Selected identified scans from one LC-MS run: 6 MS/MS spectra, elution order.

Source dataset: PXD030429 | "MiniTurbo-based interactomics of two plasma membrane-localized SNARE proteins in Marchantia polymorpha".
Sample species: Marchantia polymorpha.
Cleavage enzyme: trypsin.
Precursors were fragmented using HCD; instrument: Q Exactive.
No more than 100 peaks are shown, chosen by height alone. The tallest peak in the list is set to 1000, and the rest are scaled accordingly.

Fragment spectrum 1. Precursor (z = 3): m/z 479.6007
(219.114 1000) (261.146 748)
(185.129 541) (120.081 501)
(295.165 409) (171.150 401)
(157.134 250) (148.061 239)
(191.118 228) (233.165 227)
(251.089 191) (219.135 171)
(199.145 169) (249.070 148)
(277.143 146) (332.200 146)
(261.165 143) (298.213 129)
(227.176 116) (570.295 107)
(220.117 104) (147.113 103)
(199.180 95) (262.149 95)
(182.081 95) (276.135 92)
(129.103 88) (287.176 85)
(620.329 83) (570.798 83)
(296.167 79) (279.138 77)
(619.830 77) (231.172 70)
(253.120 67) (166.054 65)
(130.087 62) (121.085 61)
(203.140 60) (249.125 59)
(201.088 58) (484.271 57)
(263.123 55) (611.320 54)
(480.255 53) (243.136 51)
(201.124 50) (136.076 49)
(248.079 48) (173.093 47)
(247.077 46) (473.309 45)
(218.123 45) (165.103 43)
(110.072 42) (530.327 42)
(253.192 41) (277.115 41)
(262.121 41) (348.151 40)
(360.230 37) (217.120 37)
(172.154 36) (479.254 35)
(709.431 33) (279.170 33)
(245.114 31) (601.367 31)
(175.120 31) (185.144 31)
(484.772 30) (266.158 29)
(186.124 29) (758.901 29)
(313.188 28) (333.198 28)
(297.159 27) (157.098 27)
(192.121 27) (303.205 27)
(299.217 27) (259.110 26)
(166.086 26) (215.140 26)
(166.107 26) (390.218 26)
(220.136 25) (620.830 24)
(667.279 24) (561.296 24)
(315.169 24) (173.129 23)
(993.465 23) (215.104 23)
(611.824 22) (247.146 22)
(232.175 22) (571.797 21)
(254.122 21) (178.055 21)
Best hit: VVVGDSNGHVGLGVK 95%
Labelled peaks:
171.15 a2
199.15 b2
298.21 b3
570.30 y12^2
147.11 y1
129.10 y1-H2O
620.33 y13^2+i
570.80 y12^2+i
619.83 y13^2
130.09 y1-NH3
484.27 y10^2
611.32 y13-NH3^2
473.31 y5
110.07 imm. H
172.15 a2+i
709.43 y7
484.77 y10^2+i
303.21 y3
299.22 b3+i
620.83 y13^2+2i
611.82 y13-NH3^2+i

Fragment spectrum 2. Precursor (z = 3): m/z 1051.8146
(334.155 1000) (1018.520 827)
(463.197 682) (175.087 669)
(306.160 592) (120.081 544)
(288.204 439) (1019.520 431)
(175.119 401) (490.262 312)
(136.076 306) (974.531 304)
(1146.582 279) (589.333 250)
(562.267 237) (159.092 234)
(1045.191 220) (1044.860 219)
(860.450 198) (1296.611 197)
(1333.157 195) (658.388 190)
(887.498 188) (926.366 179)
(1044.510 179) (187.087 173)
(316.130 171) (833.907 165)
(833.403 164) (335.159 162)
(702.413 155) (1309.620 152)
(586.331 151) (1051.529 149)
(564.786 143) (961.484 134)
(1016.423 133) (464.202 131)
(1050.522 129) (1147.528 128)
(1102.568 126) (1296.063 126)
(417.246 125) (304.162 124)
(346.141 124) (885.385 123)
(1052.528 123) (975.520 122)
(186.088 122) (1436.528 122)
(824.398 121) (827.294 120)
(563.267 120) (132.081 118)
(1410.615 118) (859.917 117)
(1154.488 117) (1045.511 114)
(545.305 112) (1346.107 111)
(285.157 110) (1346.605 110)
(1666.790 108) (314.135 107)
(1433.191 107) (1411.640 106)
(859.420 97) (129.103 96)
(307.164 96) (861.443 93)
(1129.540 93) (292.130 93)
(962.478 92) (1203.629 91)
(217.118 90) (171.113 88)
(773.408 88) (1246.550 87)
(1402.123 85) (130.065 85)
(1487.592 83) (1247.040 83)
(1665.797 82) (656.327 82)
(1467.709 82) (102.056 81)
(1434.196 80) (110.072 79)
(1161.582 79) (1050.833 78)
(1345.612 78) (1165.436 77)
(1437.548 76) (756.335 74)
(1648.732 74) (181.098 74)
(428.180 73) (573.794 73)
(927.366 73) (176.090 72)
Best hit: FWEVVC(cam)DEHGIDPTGTYQGTSDLQLER isolated at M+1 99%
Labelled peaks:
334.16 b2
1018.52 y9
463.20 b3
306.16 a2
120.08 imm. F
1019.52 y9+i
175.12 y1
136.08 imm. Y
1146.58 y10
562.27 b4
159.09 imm. W
860.45 y7
658.39 y5
1044.51 y19^2
316.13 internal-WE
833.91 y15^2+i
833.40 y15^2
335.16 b2+i
1309.62 y11
564.79 y10-H2O^2
961.48 y8
464.20 b3+i
1296.06 y23^2
417.25 y3
304.16 y2
186.09 internal-QG
824.40 y15-H2O^2
563.27 b4+i
545.31 y4
1346.11 y24^2+i
1346.61 y24^2+2i
1666.79 y15+i
314.14 internal-DPT
307.16 a2+i
1129.54 y10-NH3
292.13 internal-YQ
962.48 y8+i
171.11 internal-GI
773.41 y6
1246.55 y22^2
1665.80 y15
1467.71 y13
102.06 imm. E
110.07 imm. H
1345.61 y24^2
573.79 y10^2

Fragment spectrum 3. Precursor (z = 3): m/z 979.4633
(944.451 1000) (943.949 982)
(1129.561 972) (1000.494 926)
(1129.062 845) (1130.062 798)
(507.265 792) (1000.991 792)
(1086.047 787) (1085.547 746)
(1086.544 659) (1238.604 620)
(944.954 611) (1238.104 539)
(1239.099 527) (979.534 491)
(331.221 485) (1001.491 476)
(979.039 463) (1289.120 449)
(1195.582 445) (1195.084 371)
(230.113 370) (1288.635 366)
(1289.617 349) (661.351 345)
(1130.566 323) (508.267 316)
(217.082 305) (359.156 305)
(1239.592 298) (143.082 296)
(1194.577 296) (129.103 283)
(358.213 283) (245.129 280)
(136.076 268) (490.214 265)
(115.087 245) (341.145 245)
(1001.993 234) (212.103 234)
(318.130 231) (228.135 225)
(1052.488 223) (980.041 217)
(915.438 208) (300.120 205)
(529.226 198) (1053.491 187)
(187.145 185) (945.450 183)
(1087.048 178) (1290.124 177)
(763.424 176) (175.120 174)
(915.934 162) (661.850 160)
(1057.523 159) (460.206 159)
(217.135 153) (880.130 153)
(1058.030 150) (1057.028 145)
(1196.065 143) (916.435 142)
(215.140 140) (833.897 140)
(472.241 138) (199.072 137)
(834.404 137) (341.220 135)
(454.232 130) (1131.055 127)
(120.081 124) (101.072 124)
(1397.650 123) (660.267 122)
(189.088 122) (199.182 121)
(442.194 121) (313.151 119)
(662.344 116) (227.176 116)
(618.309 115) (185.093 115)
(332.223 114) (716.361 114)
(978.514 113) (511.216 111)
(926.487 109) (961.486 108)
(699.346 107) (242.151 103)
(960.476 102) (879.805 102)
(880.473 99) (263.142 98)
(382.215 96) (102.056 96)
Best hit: AASETSMSGILGYTEDAVVSSDFIGDRR isolated at M+2 99%
Labelled peaks:
944.45 y17^2+i
943.95 y17^2
1129.56 y21^2+i
1000.49 y18^2
1129.06 y21^2
1130.06 y21^2+2i
1000.99 y18^2+i
1086.05 y20^2+i
1085.55 y20^2
1086.54 y20^2+2i
1238.60 y23^2+i
944.95 y17^2+2i
1238.10 y23^2
1239.10 y23^2+2i
331.22 y2
1001.49 y18^2+2i
1195.58 y22^2+2i
1195.08 y22^2+i
230.11 b3
1288.64 y24^2
661.35 y12^2
1130.57 y21^2+3i
217.08 internal-SE
359.16 b4
1239.59 y23^2+3i
143.08 b2
1194.58 y22^2
136.08 imm. Y
115.09 a2
341.15 b4-H2O
1001.99 y18^2+3i
212.10 b3-H2O
318.13 internal-SET
915.44 y16^2
300.12 internal-SET-H2O
529.23 b6-H2O
945.45 y17^2+3i
1087.05 y20^2+3i
763.42 y6
175.12 y1
915.93 y16^2+i
661.85 y12^2+i
1057.52 y19^2+i
460.21 b5
1058.03 y19^2+2i
1057.03 y19^2
916.44 y16^2+2i
833.90 y15^2
199.07 internal-SE-H2O
834.40 y15^2+i
341.22 internal-GILG
120.08 imm. F
660.27 b7-H2O
189.09 internal-TS
199.18 internal-IL-CO
442.19 b5-H2O
227.18 internal-IL
332.22 y2+i
382.22 y6^2
102.06 imm. E

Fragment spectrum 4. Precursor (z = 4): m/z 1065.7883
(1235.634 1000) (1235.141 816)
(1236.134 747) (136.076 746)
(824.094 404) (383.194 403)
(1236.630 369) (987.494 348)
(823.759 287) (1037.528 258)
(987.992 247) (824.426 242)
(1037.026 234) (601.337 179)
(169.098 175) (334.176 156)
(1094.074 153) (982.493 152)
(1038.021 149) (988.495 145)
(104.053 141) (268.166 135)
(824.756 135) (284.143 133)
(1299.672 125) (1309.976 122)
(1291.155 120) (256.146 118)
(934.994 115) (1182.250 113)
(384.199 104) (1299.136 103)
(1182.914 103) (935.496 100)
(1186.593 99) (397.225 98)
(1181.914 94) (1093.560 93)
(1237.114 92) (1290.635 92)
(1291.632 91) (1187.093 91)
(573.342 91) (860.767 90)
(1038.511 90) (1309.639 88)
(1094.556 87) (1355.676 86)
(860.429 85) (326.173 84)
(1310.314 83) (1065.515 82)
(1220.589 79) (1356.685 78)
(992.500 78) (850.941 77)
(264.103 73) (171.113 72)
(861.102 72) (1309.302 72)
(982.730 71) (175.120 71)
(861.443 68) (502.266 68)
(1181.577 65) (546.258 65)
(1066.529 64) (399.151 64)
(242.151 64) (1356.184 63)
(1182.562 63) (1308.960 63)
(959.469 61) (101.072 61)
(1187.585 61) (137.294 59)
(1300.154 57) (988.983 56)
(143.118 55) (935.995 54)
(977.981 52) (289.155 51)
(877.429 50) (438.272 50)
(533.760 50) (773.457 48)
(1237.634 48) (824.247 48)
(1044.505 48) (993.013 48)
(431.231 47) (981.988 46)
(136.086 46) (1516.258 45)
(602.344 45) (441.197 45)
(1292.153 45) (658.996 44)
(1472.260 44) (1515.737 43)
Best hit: GIYPAVDPLDSTSTMLQPWIVGEEHYETAQGVKQTLQR isolated at M+2 90%
Labelled peaks:
1235.63 y21^2+i
1235.14 y21^2
1236.13 y21^2+2i
136.08 imm. Y
824.09 y21^3+i
383.19 internal-PAVD
1236.63 y21^2+3i
987.49 y17^2
823.76 y21^3
1037.53 y18^2+i
987.99 y17^2+i
824.43 y21^3+2i
1037.03 y18^2
601.34 b6
169.10 internal-PA
334.18 b3
1038.02 y18^2+2i
988.50 y17^2+2i
104.05 imm. M
268.17 internal-PAV
824.76 y21^3+3i
1309.98 y35^3+3i
1182.25 y31^3+2i
384.20 internal-PAVD+i
1299.14 y22^2
1186.59 y20^2
397.23 internal-PWI
1181.91 y31^3+i
1093.56 y19^2
1290.64 y22-NH3^2
1187.09 y20^2+i
573.34 a6
1309.64 y35^3+2i
1355.68 y23^2
326.17 internal-DPL
1356.69 y23^2+2i
171.11 b2
1309.30 y35^3+i
175.12 y1
502.27 b5
1181.58 y31^3
242.15 internal-LQ
1356.18 y23^2+i
1308.96 y35^3
101.07 imm. Q
1187.59 y20^2+2i
143.12 a2
773.46 y6
431.23 b4
981.99 y35^4
602.34 b6+i
441.20 internal-DPLD

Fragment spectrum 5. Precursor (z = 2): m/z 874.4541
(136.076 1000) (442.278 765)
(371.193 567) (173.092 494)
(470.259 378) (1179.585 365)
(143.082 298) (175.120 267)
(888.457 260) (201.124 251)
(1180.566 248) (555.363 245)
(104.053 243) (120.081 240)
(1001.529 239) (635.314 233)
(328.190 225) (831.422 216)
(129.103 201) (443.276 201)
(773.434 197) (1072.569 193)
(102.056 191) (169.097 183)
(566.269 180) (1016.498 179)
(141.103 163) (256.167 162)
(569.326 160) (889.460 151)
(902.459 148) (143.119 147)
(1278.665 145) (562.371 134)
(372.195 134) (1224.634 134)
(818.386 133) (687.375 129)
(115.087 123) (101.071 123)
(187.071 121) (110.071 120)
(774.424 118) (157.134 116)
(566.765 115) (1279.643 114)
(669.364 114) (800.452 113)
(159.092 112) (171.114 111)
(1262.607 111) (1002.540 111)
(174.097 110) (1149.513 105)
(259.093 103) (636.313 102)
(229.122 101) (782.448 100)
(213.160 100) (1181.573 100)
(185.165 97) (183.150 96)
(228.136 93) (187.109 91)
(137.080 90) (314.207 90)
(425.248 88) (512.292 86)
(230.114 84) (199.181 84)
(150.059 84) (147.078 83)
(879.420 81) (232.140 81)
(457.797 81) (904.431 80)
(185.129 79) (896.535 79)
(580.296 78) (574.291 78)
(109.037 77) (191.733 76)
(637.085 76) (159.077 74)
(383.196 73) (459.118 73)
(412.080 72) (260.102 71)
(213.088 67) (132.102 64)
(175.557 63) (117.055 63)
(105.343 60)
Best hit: (carb)-VLDVVYNASNNELVR 90%
Labelled peaks:
136.08 imm. Y
371.19 b3
470.26 b4
1179.59 y10
143.08 b1
175.12 y1
328.19 internal-LDV
831.42 y7
102.06 imm. E
1016.50 y9
256.17 b2
569.33 b5
902.46 y8
1278.67 y11
372.20 b3+i
115.09 a1
137.08 imm. Y+i

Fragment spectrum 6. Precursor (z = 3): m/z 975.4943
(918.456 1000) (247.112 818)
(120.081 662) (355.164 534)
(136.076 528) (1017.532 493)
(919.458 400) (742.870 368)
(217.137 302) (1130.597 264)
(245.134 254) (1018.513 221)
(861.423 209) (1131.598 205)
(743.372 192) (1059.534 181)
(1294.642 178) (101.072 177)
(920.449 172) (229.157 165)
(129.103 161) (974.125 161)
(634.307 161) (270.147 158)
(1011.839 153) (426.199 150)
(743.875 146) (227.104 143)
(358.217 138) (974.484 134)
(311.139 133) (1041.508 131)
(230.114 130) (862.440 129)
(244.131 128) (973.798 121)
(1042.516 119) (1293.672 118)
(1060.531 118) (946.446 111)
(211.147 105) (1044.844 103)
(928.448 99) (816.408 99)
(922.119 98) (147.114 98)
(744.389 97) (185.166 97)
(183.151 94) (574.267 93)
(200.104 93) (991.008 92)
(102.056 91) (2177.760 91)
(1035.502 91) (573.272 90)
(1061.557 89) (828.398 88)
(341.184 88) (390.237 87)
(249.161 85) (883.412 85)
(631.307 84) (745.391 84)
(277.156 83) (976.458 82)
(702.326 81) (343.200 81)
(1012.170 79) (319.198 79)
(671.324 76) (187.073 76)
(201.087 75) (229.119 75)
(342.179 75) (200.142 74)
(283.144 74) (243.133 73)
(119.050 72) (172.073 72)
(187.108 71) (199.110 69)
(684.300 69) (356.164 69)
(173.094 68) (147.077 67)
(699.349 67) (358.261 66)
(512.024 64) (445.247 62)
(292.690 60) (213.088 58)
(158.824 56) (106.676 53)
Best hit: MILSGELDSLPEQAFYLVGNIDEATAK 99%
Labelled peaks:
918.46 y9
120.08 imm. F
355.16 internal-PEQ
136.08 imm. Y
1017.53 y10
919.46 y9+i
217.14 a2
1130.60 y11
245.13 b2
861.42 y8
1131.60 y11+i
1059.53 b10
101.07 imm. Q
129.10 y1-H2O
634.31 y6
426.20 internal-PEQA
227.10 internal-PE
358.22 b3
311.14 internal-FY
1041.51 b10-H2O
244.13 internal-ATA
1042.52 b10-H2O+i
1293.67 y12
1060.53 b10+i
946.45 b9
928.45 b9-H2O
147.11 y1
744.39 b7
200.10 internal-QA
102.06 imm. E
573.27 internal-PEQAF
390.24 y4
249.16 internal-YL-CO
631.31 b6
745.39 b7+i
277.16 internal-YL
319.20 y3
187.07 internal-GE
201.09 internal-EA
229.12 internal-LD
200.14 y2-H2O
283.14 internal-FY-CO
243.13 internal-EL
172.07 internal-GN
187.11 y4-NH3^2
199.11 internal-PE-CO
356.16 internal-PEQ+i
173.09 internal-AT
445.25 b4